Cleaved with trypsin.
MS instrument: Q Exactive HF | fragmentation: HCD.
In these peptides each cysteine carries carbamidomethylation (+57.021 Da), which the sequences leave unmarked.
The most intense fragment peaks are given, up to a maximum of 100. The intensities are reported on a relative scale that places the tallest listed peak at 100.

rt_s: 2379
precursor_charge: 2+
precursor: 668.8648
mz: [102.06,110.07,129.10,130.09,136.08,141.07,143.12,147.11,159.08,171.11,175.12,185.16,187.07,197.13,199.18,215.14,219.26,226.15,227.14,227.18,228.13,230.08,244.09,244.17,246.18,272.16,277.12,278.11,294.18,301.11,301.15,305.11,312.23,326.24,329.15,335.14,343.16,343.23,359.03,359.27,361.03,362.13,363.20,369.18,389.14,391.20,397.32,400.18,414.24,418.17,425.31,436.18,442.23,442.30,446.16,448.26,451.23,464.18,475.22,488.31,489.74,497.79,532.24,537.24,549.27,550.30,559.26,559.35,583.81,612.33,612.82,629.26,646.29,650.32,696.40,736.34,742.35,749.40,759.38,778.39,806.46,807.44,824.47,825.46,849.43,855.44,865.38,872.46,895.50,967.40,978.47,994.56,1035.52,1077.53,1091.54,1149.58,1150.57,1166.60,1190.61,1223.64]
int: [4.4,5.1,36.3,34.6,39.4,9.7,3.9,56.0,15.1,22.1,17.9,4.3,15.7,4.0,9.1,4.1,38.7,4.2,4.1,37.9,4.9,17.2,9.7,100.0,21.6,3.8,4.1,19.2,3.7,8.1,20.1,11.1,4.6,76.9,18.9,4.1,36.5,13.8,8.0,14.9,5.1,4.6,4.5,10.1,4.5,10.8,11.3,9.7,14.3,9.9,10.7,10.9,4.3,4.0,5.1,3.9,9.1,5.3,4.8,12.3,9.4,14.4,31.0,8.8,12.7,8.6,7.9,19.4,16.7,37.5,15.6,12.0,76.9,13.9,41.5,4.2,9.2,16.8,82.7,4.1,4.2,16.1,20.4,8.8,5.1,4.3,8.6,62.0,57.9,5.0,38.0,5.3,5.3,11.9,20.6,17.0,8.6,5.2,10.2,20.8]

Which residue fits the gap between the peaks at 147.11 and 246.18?
Spacing 99.07 -> valine (V), residue mass 99.07.

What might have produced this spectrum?
  IGGDVAQHAELVK	0.99

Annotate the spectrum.
E immonium 102.06
H immonium 110.07
y1-H2O 129.10
y1-NH3 130.09
a2 143.12
y1 147.11
b2 171.11
b3 228.13
internal-GGD 230.08
y2 246.18
internal-GGDV 329.15
b4 343.16
y3 359.27
a5 414.24
b5 442.23
y8++ 448.26
internal-HAEL 451.23
y4 488.31
b10++ 489.74
y9++ 497.79
y5 559.35
y11++ 583.81
y12++ 612.33
y6 696.40
b8 778.39
y7-H2O 806.46
y7-NH3 807.44
y7 824.47
b9 849.43
y8 895.50
b10 978.47
y9 994.56
b11 1091.54
y11-NH3 1149.58
b12 1190.61
y12 1223.64
Probable co-eluting peptide: GEGGYLINGNGER/2 at m/z 668.32, with y1 175.12, b2 187.07, b3 244.09, b4 301.11, b5 464.18, y4 475.22, y6 646.29, y7 759.38, y8 872.46, y9 1035.52